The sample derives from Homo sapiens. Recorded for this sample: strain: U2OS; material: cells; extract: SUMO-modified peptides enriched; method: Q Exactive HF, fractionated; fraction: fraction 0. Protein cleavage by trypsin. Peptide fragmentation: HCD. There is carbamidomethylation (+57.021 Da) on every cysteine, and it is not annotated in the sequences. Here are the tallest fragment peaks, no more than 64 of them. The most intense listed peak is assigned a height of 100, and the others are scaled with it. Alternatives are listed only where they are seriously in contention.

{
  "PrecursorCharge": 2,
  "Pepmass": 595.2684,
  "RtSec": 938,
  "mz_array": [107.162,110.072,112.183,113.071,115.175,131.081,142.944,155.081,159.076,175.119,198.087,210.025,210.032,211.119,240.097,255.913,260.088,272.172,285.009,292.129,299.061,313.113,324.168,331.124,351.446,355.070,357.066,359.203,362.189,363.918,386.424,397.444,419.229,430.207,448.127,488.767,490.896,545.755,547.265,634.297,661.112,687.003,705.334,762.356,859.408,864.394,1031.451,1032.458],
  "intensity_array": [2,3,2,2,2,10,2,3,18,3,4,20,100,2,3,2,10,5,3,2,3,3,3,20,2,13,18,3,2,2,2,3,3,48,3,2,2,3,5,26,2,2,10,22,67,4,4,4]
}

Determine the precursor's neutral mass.
Using (m/z − 1.00728) × 2, the mass is 1188.522 Da.

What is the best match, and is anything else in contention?
ASGDPGASGMSPR (99%)

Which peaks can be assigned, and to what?
175.119 y1
272.172 y2
359.203 y3
547.265 y5
634.297 y6
705.334 y7
762.356 y8
859.408 y9
430.207 y9++
1031.451 y11
159.076 b2
331.124 b4
198.087 b3-H2O
313.113 b4-H2O
131.081 a2
155.081 internal PG
260.088 internal SGD
1032.458 y11 13C

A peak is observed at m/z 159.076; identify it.
m/z 159.076 is labelled b2, which refers to the first 2 residues (AS), charge 1+.